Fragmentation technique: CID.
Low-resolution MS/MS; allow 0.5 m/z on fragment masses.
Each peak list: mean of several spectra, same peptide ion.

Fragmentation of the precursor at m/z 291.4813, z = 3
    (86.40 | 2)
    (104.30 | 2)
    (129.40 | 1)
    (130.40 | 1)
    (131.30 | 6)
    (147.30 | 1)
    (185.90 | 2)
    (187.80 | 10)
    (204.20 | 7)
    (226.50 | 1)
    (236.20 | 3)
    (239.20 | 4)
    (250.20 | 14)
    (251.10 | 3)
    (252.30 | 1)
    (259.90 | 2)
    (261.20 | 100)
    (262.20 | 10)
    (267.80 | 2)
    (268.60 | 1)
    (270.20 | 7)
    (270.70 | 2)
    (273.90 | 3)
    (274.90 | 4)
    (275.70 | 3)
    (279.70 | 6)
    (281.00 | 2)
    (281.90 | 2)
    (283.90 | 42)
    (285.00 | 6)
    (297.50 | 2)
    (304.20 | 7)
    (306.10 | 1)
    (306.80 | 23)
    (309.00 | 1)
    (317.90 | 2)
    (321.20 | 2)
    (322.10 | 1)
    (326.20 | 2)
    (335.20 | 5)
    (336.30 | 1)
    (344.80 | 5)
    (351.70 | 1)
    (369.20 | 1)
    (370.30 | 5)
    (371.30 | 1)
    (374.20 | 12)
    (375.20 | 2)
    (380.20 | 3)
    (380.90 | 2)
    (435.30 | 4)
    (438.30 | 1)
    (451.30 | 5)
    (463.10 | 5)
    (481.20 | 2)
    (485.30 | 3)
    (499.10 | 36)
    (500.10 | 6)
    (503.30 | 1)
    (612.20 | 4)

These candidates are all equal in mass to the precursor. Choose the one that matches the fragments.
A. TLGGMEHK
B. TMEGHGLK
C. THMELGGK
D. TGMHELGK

C
The b and y ions that match come to 2 for A, 4 for B, 17 for C and 3 for D.

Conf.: very strong
Fragment annotation: 261.20 (y3), 499.10 (b4), 306.80 (b5²⁺), 250.20 (b4²⁺), 374.20 (y4), 187.80 (y4²⁺), 204.20 (y2), 500.10 (b4+i), 335.20 (b6²⁺), 370.30 (b3), 612.20 (b5), 239.20 (b2), 375.20 (y4+i), 371.30 (b3+i)